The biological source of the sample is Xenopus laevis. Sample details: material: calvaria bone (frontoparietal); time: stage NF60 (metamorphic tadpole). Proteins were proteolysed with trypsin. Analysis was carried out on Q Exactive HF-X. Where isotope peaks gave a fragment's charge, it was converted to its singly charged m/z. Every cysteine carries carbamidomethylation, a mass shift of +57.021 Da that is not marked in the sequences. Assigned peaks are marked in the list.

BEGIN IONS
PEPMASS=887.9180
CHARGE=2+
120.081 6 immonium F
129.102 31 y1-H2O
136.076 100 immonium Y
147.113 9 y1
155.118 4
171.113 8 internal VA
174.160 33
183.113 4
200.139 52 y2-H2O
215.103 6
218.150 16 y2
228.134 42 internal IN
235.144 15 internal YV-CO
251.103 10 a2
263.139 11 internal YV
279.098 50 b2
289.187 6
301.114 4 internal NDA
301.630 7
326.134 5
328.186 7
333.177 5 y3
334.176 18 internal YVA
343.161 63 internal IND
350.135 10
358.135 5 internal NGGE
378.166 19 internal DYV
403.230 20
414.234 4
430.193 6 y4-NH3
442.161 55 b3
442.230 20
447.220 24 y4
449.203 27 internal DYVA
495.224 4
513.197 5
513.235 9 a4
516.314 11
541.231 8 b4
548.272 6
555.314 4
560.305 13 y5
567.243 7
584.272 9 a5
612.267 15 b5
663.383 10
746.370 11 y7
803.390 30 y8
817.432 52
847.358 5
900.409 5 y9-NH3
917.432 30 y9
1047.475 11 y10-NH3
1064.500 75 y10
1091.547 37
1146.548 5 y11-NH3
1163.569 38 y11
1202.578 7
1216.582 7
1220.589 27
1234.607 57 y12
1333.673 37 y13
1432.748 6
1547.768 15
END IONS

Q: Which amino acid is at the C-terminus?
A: That is lysine (K).

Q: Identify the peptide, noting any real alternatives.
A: YDYVAVFNGGEINDAK
Probability: 0.99